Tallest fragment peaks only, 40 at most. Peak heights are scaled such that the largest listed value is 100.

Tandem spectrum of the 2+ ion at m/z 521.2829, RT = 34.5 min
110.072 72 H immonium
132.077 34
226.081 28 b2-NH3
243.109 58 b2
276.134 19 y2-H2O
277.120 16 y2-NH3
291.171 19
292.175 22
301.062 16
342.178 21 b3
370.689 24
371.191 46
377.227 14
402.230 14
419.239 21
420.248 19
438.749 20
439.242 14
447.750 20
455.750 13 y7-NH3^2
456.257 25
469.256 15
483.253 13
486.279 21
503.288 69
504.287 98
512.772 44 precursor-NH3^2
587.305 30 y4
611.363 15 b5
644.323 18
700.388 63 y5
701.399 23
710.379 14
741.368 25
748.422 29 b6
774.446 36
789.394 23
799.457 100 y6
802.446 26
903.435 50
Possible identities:
1. NQVIRHQF, firm, 99%
Chemical formula: C46H72N16O12; Mass error: -0.3 ppm; Cleavages seen: 5 of 7; Protein: Aurora kinase A- and ninein-interacting protein (AUNIP, Q9H7T9); Residues: 350-357; Species: Homo sapiens; Stretches of unproven order: N1-Q2, Q7-F8

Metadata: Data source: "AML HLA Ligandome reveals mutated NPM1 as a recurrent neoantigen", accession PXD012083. In terms of species, the sample is from Homo sapiens. Recorded for this sample: clinical group: acute myeloid leukemia; extract: HLA-bound peptides (immunoprecipitation). No protease step here; the peptides were measured undigested. Fragmentation | HCD.